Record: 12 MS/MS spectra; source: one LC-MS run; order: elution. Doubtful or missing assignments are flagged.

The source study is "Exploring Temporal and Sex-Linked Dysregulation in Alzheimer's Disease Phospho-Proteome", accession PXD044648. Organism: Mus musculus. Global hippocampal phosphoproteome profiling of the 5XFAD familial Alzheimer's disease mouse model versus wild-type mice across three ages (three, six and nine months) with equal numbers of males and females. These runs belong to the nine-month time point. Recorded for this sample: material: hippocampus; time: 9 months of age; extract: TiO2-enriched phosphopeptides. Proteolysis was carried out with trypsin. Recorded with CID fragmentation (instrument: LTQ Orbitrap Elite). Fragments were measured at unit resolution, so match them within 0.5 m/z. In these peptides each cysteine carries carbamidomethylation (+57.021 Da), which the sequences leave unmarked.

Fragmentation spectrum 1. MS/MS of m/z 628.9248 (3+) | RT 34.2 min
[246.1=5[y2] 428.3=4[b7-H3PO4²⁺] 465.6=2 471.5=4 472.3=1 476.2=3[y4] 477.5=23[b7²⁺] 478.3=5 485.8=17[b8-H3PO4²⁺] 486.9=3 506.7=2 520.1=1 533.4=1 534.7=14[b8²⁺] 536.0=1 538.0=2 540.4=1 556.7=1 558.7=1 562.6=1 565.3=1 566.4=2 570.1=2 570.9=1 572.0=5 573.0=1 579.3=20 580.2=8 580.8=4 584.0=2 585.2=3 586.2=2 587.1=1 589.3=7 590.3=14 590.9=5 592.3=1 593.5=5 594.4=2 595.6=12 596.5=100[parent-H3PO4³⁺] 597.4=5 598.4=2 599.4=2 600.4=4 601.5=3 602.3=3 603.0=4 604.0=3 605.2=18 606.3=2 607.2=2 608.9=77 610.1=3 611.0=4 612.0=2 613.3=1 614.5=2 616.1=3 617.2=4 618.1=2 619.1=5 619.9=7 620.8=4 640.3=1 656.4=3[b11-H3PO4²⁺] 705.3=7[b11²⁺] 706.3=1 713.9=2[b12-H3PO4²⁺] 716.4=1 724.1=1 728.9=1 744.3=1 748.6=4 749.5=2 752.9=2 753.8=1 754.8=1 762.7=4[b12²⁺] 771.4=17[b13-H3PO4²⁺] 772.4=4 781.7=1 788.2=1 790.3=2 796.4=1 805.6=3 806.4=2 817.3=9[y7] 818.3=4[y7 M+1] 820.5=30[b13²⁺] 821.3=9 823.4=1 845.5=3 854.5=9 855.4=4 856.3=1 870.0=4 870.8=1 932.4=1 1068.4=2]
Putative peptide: RESRQES(+79.97)DPEDDDVK, 0.75 / RES(+79.97)RQESDPEDDDVK, 0.25
Protein's organism: Mus musculus

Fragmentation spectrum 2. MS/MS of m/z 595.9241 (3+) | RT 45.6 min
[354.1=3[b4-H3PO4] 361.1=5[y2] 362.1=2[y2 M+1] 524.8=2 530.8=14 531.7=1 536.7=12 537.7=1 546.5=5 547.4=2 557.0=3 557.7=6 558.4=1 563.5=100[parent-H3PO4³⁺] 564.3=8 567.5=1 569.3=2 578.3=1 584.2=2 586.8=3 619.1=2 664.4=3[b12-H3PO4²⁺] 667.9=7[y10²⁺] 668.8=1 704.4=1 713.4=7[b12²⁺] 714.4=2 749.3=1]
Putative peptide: RGAS(+79.97)PSRHS(+79.97)ISEWR, 0.25 / RGAS(+79.97)PSRHSIS(+79.97)EWR, 0.20 / RGAS(+79.97)PS(+79.97)RHSISEWR, 0.10 / something else, 0.45

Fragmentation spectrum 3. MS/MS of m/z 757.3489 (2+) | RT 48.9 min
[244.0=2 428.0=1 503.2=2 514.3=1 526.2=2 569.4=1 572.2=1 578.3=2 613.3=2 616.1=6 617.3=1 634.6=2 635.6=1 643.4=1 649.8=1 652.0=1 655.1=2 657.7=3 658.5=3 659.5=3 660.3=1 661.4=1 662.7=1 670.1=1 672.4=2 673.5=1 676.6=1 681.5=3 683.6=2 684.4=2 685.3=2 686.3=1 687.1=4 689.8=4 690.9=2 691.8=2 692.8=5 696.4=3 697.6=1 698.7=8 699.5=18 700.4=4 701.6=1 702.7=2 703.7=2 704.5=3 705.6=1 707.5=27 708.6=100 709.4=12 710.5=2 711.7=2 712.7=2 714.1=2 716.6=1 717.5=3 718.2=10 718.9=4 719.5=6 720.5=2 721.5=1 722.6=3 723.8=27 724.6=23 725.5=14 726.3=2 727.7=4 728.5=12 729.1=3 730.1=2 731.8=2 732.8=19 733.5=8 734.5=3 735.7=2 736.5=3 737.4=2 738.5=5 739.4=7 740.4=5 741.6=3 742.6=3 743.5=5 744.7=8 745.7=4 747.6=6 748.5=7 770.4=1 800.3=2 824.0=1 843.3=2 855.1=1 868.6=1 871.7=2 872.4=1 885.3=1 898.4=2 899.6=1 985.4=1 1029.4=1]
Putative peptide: not identified

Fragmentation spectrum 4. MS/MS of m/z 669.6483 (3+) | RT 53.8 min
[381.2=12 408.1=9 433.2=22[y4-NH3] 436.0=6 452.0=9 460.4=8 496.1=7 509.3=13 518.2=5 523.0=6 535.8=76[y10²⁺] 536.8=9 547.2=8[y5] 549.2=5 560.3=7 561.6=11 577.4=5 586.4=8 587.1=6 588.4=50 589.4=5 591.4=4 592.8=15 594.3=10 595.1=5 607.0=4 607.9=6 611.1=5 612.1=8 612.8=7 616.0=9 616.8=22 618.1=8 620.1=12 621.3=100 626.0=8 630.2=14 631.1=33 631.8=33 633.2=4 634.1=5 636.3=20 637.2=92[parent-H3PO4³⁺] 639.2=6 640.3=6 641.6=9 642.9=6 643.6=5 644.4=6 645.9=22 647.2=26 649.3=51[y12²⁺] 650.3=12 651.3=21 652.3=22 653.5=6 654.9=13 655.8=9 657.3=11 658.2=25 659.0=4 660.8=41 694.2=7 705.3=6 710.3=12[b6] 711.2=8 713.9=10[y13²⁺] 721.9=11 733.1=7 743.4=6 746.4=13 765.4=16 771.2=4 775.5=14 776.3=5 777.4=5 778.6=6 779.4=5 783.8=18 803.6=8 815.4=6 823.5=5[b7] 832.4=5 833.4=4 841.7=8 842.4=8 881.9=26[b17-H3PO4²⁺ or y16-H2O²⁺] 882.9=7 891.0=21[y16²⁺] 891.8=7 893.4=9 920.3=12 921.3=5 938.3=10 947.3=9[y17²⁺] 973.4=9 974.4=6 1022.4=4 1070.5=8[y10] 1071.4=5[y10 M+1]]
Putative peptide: IIPQEELNS(+79.97)PTSAPSSEK, 0.90 / IIPQEELNSPTS(+79.97)APSSEK, 0.05
Molecular formula: C82H136N21O35P

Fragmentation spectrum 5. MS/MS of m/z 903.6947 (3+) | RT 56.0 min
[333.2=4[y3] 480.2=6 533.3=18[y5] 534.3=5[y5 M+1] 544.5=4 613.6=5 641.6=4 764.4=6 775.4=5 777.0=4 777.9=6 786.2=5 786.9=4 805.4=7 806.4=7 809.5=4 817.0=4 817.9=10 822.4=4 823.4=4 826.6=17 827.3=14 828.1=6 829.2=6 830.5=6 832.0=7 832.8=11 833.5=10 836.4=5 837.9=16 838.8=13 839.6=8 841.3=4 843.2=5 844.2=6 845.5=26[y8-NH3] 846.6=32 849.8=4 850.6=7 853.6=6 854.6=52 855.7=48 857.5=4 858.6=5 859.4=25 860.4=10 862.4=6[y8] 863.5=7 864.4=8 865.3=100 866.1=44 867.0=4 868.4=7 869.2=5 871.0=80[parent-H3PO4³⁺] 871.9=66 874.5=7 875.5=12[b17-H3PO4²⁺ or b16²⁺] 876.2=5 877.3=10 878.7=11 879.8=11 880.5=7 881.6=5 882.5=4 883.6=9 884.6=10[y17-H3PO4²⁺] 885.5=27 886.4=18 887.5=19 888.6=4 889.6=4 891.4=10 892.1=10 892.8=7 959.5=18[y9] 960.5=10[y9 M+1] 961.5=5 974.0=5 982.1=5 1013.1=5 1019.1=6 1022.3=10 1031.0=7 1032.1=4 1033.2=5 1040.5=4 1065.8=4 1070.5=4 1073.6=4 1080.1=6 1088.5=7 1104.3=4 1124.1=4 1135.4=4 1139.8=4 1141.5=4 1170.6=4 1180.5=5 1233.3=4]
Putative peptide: RDGVEDGDSQGDGS(+79.97)S(+79.97)QPDTISIASR, 0.40 / RDGVEDGDS(+79.97)QGDGSS(+79.97)QPDTISIASR, 0.30 / RDGVEDGDS(+79.97)QGDGS(+79.97)SQPDTISIASR, 0.25
Protein's organism: Mus musculus

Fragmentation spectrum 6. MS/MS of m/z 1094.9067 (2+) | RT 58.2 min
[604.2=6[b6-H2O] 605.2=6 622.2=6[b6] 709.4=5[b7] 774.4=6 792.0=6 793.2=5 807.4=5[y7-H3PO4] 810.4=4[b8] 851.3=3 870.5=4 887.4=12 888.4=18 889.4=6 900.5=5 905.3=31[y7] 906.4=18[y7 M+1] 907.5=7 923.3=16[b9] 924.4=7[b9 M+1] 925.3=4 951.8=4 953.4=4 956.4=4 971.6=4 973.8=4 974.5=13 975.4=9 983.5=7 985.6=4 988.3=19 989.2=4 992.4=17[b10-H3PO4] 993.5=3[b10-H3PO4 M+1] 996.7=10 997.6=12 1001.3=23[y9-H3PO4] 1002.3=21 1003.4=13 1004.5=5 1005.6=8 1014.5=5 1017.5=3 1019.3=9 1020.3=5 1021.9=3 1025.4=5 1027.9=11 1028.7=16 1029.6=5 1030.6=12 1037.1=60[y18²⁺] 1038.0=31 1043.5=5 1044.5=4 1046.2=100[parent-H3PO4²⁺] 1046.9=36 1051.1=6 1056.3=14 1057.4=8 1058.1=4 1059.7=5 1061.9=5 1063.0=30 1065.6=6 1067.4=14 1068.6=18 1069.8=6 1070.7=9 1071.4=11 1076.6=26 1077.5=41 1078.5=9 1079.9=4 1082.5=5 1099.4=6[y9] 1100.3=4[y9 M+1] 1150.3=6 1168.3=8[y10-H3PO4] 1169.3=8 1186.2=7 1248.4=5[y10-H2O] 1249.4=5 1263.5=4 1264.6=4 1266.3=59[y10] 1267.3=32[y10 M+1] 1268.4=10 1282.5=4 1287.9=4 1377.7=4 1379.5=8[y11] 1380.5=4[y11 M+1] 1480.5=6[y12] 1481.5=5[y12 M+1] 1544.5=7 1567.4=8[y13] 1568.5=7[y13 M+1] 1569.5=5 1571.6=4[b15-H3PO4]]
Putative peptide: DYNASASTIS(+79.97)PPSS(+79.97)MEEDK, 0.55 / DYNASASTIS(+79.97)PPS(+79.97)SMEEDK, 0.40
Protein's organism: Mus musculus

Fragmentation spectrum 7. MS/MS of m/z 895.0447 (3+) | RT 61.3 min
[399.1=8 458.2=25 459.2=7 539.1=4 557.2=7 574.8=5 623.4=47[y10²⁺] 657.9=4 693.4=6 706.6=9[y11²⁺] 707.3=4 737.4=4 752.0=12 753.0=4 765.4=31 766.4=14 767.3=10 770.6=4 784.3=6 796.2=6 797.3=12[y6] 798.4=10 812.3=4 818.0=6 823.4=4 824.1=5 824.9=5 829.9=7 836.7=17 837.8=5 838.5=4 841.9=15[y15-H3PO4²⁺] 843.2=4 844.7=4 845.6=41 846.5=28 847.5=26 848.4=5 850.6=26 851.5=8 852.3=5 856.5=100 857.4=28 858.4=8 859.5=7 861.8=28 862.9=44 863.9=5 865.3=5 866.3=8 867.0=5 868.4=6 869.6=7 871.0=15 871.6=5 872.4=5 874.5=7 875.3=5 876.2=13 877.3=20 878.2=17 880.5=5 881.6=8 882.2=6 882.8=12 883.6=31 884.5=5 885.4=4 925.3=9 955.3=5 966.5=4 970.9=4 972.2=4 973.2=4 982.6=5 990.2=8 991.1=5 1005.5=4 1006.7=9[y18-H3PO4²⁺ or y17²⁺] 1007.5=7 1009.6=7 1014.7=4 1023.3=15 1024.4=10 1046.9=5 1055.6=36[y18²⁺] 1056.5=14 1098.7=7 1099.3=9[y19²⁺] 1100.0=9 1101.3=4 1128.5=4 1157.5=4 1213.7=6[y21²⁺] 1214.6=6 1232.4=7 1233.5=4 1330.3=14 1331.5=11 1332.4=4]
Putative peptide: QETQSPTMSPLAS(+79.97)PPSS(+79.97)PPHYQR, 0.50 / QETQSPTMSPLAS(+79.97)PPS(+79.97)SPPHYQR, 0.45
Protein's organism: Mus musculus

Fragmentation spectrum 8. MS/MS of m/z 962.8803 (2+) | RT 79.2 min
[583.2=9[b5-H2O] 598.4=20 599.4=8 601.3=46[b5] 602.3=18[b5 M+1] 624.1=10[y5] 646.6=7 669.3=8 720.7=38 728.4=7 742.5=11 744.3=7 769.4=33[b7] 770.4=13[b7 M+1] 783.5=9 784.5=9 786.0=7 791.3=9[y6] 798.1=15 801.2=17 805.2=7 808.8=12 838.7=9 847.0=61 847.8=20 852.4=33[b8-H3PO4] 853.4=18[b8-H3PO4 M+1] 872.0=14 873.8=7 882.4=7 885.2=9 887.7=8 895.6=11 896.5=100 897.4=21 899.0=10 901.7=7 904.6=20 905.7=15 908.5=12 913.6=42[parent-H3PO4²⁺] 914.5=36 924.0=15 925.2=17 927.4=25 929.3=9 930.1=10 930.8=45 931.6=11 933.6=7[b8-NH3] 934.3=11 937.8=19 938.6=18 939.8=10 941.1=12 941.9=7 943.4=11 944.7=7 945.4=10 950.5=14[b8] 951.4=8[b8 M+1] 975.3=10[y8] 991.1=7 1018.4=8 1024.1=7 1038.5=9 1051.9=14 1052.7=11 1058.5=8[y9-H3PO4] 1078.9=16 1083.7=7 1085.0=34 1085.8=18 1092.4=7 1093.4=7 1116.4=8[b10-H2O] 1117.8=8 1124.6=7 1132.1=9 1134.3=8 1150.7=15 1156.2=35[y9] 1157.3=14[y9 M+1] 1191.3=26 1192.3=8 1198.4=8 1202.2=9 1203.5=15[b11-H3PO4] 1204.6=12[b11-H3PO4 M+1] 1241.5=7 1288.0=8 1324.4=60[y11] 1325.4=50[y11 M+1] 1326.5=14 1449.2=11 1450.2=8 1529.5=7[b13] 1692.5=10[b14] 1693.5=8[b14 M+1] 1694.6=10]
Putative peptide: ILDQMPAT(+79.97)PSS(+79.97)PMYVD, 0.85 / ILDQMPATPS(+79.97)S(+79.97)PMYVD, 0.10
Molecular formula: C77H123N17O32P2S2; Protein's organism: Mus musculus

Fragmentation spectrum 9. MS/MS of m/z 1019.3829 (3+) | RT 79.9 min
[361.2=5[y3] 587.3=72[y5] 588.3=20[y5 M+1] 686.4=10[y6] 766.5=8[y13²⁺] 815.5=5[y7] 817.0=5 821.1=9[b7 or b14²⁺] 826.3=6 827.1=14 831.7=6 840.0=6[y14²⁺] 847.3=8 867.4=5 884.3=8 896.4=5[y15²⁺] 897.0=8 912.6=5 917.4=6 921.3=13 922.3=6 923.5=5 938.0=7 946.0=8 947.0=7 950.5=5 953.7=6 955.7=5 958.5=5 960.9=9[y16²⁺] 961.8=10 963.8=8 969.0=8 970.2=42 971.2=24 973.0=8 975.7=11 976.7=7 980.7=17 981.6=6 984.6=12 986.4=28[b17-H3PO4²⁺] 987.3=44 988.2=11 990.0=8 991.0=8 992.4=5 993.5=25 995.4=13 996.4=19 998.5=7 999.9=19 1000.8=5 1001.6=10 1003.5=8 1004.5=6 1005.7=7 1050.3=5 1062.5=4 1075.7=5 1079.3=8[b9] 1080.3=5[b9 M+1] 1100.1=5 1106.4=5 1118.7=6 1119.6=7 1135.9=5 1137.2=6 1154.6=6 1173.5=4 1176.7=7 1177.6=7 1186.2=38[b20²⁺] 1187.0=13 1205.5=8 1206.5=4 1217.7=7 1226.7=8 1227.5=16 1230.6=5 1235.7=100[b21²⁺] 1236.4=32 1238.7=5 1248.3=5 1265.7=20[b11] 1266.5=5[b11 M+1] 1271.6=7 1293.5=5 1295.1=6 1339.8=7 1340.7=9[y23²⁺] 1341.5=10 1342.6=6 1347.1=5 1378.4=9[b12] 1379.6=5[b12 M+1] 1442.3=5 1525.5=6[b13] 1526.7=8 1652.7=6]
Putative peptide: CDTSNNEEEGELFDFDS(+79.97)GDEVPEADR, 0.99
Molecular formula: C120H175N32O58PS; Protein's organism: Mus musculus

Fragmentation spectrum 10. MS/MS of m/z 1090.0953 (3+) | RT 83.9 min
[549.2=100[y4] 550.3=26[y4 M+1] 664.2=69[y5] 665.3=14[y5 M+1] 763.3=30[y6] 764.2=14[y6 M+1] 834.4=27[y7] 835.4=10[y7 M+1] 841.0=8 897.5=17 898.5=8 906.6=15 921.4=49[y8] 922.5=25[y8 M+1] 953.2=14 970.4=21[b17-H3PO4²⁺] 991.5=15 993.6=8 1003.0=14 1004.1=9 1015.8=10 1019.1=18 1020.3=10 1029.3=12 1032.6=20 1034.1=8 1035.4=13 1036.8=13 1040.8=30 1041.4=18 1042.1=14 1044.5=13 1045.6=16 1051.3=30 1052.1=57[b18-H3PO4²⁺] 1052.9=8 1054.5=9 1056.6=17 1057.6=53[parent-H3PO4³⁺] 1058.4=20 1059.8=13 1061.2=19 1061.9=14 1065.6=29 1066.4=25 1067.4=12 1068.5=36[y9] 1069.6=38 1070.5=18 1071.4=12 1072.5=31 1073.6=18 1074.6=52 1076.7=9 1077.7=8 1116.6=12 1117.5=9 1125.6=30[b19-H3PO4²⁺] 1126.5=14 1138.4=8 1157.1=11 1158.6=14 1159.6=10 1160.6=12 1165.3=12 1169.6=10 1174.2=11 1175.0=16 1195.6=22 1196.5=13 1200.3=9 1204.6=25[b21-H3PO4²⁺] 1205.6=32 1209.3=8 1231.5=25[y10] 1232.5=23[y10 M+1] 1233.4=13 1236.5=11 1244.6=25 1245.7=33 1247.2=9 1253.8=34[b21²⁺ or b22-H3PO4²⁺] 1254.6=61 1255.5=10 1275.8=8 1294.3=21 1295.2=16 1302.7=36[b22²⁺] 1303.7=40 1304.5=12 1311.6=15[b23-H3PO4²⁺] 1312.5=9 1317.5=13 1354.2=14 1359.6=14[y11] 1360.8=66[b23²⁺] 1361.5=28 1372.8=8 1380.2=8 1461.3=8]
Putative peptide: S(+79.97)AVHYDEDS(+79.97)GSEEETLQYFSAVDPNYR, 0.30 / S(+79.97)AVHYDEDSGS(+79.97)EEETLQYFSAVDPNYR, 0.20 / S(+79.97)AVHY(+79.97)DEDSGSEEETLQYFSAVDPNYR, 0.10 / SAVHYDEDS(+79.97)GS(+79.97)EEETLQYFSAVDPNYR, 0.05 / something else, 0.35

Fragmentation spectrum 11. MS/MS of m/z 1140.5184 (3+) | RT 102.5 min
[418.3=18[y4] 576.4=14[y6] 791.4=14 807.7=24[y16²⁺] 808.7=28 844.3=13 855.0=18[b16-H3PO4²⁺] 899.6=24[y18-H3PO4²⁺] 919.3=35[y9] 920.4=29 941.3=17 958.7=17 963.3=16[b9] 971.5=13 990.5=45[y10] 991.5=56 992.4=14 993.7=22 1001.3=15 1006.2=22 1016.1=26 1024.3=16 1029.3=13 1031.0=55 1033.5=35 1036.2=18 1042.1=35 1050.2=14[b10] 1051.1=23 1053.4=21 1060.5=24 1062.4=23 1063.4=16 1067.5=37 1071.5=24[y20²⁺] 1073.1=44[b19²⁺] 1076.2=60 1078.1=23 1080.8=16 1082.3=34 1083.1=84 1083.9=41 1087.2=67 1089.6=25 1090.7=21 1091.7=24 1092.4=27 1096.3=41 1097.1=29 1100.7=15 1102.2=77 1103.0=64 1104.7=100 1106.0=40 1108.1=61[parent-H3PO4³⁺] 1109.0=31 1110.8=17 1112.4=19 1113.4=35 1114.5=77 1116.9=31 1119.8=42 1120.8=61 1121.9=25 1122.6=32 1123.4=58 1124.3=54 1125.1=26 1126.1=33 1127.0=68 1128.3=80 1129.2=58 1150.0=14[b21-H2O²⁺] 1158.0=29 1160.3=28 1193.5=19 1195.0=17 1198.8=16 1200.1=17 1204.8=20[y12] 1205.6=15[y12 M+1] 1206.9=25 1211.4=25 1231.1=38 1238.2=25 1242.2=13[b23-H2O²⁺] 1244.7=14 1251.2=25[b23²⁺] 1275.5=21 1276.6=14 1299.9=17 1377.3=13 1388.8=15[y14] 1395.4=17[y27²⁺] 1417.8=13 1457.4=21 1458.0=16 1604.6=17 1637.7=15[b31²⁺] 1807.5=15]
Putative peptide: HLS(+79.97)NVSSTGSIDM(+15.99)VDS(+79.97)PQLATLADEVSASLAK, 0.30 / HLSNVS(+79.97)STGSIDM(+15.99)VDS(+79.97)PQLATLADEVSASLAK, 0.25 / HLSNVSS(+79.97)TGSIDM(+15.99)VDS(+79.97)PQLATLADEVSASLAK, 0.25 / HLSNVSSTGS(+79.97)IDM(+15.99)VDS(+79.97)PQLATLADEVSASLAK, 0.10 / something else, 0.10
Protein's organism: Mus musculus

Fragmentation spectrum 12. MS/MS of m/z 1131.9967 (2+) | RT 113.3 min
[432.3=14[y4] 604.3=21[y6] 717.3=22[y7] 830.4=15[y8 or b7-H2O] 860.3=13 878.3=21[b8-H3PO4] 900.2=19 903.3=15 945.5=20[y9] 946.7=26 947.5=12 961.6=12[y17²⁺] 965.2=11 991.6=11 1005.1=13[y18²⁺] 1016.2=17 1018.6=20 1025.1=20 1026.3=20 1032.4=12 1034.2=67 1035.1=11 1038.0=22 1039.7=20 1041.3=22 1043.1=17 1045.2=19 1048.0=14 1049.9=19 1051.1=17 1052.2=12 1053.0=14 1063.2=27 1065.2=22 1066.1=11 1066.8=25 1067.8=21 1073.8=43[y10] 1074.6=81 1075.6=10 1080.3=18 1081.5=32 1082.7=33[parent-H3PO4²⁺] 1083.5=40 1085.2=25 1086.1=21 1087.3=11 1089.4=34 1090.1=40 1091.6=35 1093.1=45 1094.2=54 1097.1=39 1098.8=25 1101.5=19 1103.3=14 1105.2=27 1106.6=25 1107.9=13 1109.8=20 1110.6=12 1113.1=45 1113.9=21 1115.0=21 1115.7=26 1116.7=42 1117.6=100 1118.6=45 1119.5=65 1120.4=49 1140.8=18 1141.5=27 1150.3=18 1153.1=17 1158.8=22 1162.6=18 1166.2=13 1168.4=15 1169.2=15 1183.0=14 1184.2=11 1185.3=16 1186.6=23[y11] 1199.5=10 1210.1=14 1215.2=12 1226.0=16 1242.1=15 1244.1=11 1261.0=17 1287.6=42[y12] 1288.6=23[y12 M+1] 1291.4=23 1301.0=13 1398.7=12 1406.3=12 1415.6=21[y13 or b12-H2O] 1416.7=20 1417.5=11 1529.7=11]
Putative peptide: S(+79.97)SSS(+79.97)PELQTLQDILGDLGDK, 0.55 / SS(+79.97)SS(+79.97)PELQTLQDILGDLGDK, 0.10 / SSS(+79.97)S(+79.97)PELQTLQDILGDLGDK, 0.10 / S(+79.97)S(+79.97)SSPELQTLQDILGDLGDK, 0.05 / something else, 0.20